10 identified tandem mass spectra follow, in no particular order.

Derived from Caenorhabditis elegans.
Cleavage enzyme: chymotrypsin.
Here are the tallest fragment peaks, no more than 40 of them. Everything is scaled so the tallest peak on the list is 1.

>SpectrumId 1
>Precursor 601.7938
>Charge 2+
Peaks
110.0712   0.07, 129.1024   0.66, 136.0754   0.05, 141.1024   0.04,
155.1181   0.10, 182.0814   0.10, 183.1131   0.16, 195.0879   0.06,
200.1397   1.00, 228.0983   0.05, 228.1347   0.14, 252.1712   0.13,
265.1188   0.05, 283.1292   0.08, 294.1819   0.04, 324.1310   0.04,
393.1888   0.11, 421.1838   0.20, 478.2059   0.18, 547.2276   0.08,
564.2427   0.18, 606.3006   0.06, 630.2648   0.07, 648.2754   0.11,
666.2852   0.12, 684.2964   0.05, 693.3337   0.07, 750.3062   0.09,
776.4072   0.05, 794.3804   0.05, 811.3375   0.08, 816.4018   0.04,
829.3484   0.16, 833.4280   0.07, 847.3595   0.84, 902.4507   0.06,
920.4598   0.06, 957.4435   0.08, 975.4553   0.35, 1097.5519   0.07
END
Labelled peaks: 182.08 is y(1), 283.13 is y(2), 564.24 is y(5), 750.31 is y(7), 847.36 is y(8), 975.46 is y(9), 228.13 is b(2), 776.41 is b(7), 833.43 is b(8), 920.46 is b(9), 265.12 is y(2)-H2O, 829.35 is y(8)-H2O, 957.44 is y(9)-H2O, 816.40 is b(8)-NH3, 902.45 is b(9)-H2O, 200.14 is a(2), 195.09 is int HG, 324.13 is int GEH, 421.18 is int PGEH, 478.21 is int PGEHG, 110.07 is immonium H, 136.08 is immonium Y
Peptide call: NIKPGEHGSTY - high

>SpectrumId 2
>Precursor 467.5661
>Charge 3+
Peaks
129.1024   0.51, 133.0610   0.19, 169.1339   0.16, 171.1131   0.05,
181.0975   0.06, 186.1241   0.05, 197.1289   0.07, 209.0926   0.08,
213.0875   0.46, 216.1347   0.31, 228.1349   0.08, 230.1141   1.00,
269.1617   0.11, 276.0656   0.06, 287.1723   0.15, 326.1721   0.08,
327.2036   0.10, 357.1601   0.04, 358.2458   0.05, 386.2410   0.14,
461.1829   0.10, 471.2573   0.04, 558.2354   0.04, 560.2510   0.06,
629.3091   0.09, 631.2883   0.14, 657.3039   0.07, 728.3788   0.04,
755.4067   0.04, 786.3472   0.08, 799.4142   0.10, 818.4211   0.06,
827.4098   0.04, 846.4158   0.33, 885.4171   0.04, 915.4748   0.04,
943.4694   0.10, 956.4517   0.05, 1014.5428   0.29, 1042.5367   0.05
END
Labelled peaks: 133.06 is y(1), 230.11 is y(2), 216.13 is b(2), 287.17 is b(3), 386.24 is b(4), 846.42 is b(8), 943.47 is b(9), 1042.54 is b(10), 213.09 is y(2)-NH3, 269.16 is b(3)-H2O, 358.25 is a(4), 818.42 is a(8), 915.47 is a(9), 1014.54 is a(10), 169.13 is int PV-CO, 171.11 is int AV, 186.12 is int GK, 197.13 is int PV, 228.13 is int AVG, 276.07 is int DC[Carbamidomethyl], 326.17 is int PVE, 357.16 is int C[Carbamidomethyl]PV, 461.18 is int GKDC[Carbamidomethyl]
Peptide call: SKAVGKDC[Carbamidomethyl]PVEPN - high

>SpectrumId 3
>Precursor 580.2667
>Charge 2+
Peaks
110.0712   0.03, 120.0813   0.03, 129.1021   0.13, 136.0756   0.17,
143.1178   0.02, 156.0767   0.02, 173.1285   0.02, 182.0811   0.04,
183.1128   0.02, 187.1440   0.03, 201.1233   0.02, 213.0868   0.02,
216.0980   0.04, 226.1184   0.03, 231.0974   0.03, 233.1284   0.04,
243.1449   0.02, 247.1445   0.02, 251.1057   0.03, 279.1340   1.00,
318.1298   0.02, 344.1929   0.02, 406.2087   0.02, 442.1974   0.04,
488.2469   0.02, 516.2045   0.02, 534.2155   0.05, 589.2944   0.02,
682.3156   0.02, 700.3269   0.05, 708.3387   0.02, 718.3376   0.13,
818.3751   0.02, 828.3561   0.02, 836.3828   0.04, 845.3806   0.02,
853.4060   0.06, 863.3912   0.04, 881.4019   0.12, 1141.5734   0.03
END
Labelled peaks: 182.08 is y(1), 279.13 is y(2), 442.20 is y(3), 243.14 is b(2), 344.19 is b(3), 488.25 is b(5), 589.29 is b(6), 718.34 is b(7), 881.40 is b(8), 226.12 is b(2)-NH3, 700.33 is b(7)-H2O, 863.39 is b(8)-H2O, 853.41 is a(8), 213.09 is int TE-H2O, 216.10 is int NT, 231.10 is int TE, 318.13 is int STE, 136.08 is immonium Y
Peptide call: KNTGSTEYPY - high

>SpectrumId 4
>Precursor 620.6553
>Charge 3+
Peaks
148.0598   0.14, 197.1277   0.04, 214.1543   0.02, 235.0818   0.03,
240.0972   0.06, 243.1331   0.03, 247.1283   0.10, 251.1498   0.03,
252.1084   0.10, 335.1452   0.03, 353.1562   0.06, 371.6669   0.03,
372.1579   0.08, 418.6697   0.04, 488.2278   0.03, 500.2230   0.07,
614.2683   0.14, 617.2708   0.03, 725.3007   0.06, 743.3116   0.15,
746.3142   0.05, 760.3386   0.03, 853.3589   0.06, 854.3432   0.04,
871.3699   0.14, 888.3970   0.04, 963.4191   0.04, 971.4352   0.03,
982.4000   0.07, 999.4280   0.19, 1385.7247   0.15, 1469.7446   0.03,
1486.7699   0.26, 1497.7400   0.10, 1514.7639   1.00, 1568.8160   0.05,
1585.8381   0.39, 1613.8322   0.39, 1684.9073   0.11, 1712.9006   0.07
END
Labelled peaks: 148.06 is y(1), 247.13 is y(2), 488.23 is b(4), 617.27 is b(5), 746.31 is b(6), 1385.72 is b(11), 1514.76 is b(12), 1613.83 is b(13), 1712.90 is b(14), 1497.74 is b(12)-NH3, 1486.77 is a(12), 1585.84 is a(13), 1684.91 is a(14), 243.13 is int LE
Peptide call: RAMEEEKRILEEVVE - high

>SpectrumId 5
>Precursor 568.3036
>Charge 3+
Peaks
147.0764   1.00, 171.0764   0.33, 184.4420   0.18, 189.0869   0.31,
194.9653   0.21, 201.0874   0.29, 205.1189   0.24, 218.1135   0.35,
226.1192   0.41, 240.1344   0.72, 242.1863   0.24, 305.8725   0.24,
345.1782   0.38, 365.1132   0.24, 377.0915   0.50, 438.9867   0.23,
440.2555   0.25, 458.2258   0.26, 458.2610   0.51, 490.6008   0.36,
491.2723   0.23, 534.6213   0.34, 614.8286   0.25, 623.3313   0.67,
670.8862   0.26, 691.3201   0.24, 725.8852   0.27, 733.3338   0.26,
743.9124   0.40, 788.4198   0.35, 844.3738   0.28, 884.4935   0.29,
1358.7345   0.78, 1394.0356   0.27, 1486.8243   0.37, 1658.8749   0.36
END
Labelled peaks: 147.08 is y(1), 218.11 is y(2), 733.33 is y(6), 623.33 is y(10)^2, 1358.73 is y(11), 1486.82 is y(12), 743.91 is y(12)^2, 534.62 is y(13)^3, 345.18 is b(3), 458.26 is b(4), 614.83 is b(10)^2, 201.09 is y(2)-NH3, 458.23 is y(4)-NH3, 844.37 is y(7)-NH3, 440.26 is b(4)-H2O, 189.09 is a(2), 242.19 is int KI
Peptide call: TDKIKQKQEEKEAQ - high

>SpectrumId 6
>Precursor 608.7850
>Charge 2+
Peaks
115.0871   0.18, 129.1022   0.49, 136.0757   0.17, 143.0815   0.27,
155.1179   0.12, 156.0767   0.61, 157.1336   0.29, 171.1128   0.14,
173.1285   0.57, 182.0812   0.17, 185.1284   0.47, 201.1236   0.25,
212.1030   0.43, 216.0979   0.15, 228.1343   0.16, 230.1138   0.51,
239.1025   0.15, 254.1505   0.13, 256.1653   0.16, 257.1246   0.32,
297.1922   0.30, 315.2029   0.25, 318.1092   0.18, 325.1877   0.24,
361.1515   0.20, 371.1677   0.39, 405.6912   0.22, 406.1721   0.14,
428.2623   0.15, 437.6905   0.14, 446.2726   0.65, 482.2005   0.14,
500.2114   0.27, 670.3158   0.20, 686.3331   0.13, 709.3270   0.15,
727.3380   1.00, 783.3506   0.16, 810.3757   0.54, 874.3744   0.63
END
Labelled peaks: 156.08 is y(1), 257.12 is y(2), 371.17 is y(3), 500.21 is y(4), 670.32 is y(6), 727.34 is y(7), 874.37 is y(8), 437.69 is y(8)^2, 143.08 is b(2), 230.11 is b(3), 482.20 is y(4)-H2O, 709.33 is y(7)-H2O, 810.38 is y(8)-CH4SO, 405.69 is y(8)-CH4SO^2, 212.10 is b(3)-H2O, 325.19 is b(4)-H2O, 115.09 is a(2), 171.11 is int GL, 173.13 is int SI-CO, 201.12 is int SI, 216.10 is int NT, 228.13 is int GGL
Peptide call: AASIM[Oxidation]GGLENTH - high

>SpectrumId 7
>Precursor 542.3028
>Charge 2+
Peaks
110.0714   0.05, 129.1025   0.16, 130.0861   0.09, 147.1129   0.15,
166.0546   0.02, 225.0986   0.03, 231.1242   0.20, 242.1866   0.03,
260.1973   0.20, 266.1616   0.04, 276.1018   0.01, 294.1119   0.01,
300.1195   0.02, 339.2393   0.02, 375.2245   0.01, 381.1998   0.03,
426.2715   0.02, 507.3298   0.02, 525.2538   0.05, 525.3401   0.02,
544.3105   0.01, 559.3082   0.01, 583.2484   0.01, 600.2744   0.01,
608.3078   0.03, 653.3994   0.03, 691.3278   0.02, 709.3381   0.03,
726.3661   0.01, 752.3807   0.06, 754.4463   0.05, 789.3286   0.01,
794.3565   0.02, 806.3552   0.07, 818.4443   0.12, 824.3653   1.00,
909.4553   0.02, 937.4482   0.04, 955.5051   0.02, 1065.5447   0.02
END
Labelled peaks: 166.05 is y(1), 294.11 is y(2), 608.31 is y(5), 818.44 is y(7), 955.51 is y(8), 266.16 is b(2), 276.10 is y(2)-H2O, 544.31 is y(5)-CH4SO, 754.45 is y(7)-CH4SO, 110.07 is immonium H
Peptide call: KHPIKSVQM[Oxidation] - fairly high

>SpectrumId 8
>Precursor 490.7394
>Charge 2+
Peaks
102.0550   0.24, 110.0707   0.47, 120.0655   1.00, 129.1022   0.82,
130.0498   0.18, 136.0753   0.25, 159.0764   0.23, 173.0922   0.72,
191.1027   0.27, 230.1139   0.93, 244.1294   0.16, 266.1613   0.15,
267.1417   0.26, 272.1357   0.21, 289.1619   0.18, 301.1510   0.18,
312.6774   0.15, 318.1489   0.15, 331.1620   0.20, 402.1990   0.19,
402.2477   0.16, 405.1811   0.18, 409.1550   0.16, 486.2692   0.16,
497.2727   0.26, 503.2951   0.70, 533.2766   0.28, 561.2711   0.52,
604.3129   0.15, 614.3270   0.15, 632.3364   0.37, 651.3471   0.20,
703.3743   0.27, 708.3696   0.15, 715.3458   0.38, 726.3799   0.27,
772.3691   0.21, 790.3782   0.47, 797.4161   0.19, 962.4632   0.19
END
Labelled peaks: 120.07 is y(1), 191.10 is y(2), 244.13 is b(2), 561.27 is b(5), 790.38 is b(8), 102.06 is y(1)-H2O, 173.09 is y(2)-H2O, 230.11 is y(3)-H2O, 331.16 is y(4)-H2O, 402.20 is y(5)-H2O, 497.27 is b(5)-CH4SO, 272.14 is b(5)-H2O^2, 715.35 is b(7)-H2O, 726.38 is b(8)-CH4SO, 772.37 is b(8)-H2O, 797.42 is b(9)-CH4SO, 533.28 is a(5), 159.08 is int TG, 301.15 is int ATGA, 318.15 is int M[Oxidation]GI
Peptide call: KDM[Oxidation]GIATGAT - fairly high

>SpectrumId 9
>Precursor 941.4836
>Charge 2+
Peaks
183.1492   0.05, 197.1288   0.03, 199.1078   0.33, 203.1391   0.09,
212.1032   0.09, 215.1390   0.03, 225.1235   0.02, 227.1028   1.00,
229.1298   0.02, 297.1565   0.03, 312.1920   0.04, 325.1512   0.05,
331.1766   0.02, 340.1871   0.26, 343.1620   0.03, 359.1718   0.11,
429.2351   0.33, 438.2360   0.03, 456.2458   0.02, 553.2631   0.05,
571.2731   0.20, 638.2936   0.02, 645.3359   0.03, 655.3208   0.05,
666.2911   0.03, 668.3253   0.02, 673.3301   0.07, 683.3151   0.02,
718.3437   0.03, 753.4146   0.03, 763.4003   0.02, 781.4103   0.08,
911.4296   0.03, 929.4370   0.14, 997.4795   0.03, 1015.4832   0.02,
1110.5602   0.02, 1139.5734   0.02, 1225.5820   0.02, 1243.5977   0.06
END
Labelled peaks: 203.14 is y(2), 429.24 is y(4), 673.33 is b(7), 1015.48 is b(11), 1243.60 is b(13), 297.16 is b(4)-H2O, 655.32 is b(7)-H2O, 997.48 is b(11)-H2O, 1110.56 is b(12)-H2O, 1225.58 is b(13)-H2O, 645.34 is a(7), 340.19 is int IPE, 343.16 is int PSGT, 359.17 is int PNF, 456.25 is int PSGTI, 571.27 is int PSGTID
Peptide call: VGSAPNFPSGTIDPIPEIA - fairly high

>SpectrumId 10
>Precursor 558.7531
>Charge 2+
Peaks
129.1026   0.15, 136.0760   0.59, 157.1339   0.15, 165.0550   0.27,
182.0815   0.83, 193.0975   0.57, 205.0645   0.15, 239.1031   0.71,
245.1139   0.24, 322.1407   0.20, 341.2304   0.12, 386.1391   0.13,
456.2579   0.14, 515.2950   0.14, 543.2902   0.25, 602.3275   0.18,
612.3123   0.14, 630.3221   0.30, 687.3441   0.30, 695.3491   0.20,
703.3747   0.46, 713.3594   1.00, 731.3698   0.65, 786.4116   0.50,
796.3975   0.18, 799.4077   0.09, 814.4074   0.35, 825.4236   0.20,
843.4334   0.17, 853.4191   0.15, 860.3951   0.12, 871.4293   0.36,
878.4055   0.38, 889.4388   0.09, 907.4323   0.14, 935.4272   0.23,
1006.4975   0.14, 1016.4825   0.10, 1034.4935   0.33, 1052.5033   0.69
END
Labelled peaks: 182.08 is y(1), 239.10 is y(2), 386.14 is y(3), 341.23 is b(3), 456.26 is b(4), 543.29 is b(5), 630.32 is b(6), 731.37 is b(7), 878.41 is b(8), 935.43 is b(9), 322.14 is y(3)-CH4SO, 612.31 is b(6)-H2O, 713.36 is b(7)-H2O, 814.41 is b(8)-CH4SO, 860.40 is b(8)-H2O, 871.43 is b(9)-CH4SO, 157.13 is a(2), 515.30 is a(5), 602.33 is a(6), 703.37 is a(7), 907.43 is a(9), 205.06 is int M[Oxidation]G, 136.08 is immonium Y
Peptide call: ALRDSSTM[Oxidation]GY - high